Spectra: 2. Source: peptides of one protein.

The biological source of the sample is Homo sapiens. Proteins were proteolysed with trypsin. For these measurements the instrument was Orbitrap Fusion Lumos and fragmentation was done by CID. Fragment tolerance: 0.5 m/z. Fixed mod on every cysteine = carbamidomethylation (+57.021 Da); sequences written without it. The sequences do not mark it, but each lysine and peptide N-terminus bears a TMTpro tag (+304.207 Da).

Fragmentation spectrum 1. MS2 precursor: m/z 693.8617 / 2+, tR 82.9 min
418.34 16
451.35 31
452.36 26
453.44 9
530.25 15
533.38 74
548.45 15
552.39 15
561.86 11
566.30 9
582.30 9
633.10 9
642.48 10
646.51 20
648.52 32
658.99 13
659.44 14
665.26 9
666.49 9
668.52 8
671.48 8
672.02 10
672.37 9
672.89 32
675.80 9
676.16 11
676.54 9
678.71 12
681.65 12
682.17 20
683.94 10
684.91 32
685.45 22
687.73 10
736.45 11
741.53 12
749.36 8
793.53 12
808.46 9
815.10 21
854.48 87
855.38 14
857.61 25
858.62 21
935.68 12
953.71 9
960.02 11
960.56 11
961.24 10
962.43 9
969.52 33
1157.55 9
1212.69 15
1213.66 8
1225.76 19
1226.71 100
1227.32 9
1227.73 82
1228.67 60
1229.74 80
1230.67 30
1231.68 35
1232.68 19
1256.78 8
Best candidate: LDIFCCVR
P(correct): 0.99
Assignments:
y5: 741.53
y6: 854.48
y7: 969.52
b1: 418.34
b2: 533.38
b3: 646.51
b4: 793.53
b5: 953.71
b7: 1212.69
precursor-H2O²⁺: 684.91
y6 iso1: 855.38
b7 iso1: 1213.66

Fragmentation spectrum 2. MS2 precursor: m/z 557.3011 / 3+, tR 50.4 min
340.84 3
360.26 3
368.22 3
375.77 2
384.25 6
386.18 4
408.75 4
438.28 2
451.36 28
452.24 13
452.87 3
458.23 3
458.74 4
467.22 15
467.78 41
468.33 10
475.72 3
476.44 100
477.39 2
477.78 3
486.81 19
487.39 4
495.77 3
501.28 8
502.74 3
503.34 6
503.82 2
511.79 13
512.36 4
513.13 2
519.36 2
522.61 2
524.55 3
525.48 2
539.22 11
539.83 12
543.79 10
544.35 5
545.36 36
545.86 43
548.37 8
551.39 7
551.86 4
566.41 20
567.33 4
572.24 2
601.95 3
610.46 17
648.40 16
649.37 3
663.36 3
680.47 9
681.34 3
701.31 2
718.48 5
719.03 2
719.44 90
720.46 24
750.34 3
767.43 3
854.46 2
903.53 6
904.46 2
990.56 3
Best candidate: DVEAPSSNDK
P(correct): 0.99
Assignments:
y1: 451.36
y2: 566.41
y3: 680.47
y4: 767.43
y5: 854.46
y6²⁺: 476.44
y7²⁺: 511.79
b2: 519.36
b3: 648.40
b4: 719.44
b5²⁺: 408.75
b6: 903.53
b7: 990.56
b7²⁺: 495.77
b9²⁺: 610.46
y2-H2O: 548.37
y3-NH3: 663.36
y6-H2O²⁺: 467.22
b7-H2O²⁺: 486.81
b8-H2O²⁺: 543.79
b3 iso1: 649.37
y3 iso1: 681.34
b4 iso1: 720.46
b6 iso1: 904.46

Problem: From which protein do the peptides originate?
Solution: NPC intracellular cholesterol transporter 1 (NPC1, O15118).

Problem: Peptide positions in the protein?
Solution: DVEAPSSNDK (162-171), LDIFCCVR (795-802).

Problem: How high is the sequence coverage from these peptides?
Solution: Coverage by residue: 18 of 1278 (1%).